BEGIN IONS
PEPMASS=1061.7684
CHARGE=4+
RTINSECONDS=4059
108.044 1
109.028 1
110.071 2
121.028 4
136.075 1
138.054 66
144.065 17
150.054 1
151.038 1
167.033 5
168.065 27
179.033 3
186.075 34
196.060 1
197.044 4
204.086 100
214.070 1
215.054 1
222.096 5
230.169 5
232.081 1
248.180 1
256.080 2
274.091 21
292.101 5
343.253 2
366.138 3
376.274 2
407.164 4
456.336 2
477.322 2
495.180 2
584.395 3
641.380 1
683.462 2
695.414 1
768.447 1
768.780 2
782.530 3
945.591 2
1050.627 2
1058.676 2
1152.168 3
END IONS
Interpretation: (tmt)-LLQVVYLHSNNITK(tmt) plus an N-glycan near 2143 Da; its composition is open, taking the precursor as the M+1 isotope peak
Confidence: fairly confident
Alternatives: none
Assignments: {"204.086": "ox HexNAc", "138.054": "ox HexNAc fragment", "186.075": "ox HexNAc-H2O", "168.065": "ox HexNAc-2H2O", "144.065": "ox HexNAc fragment", "230.169": "whole tag", "1152.168": "Y1(2+)", "366.138": "ox HexHexNAc", "782.530": "b5", "584.395": "b3", "110.071": "Imm-H", "343.253": "b1", "477.322": "y2", "683.462": "b4", "768.780": "Y1(3+) isotope", "945.591": "b6", "1058.676": "b7", "376.274": "y1", "456.336": "b2", "1050.627": "Y0(2+)", "768.447": "Y1(3+)", "136.075": "Imm-Y"}

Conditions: Derived from Homo sapiens. Sample details: run type: fraction series; material: corneal stroma tissue (surgical lenticule); clinical group: myopia; tmt channels: low myopia (3 pools) and high myopia (3 pools); fraction: fraction 14. Proteins were subjected to digestion with trypsin. Instrument: Q Exactive; fragmentation: HCD.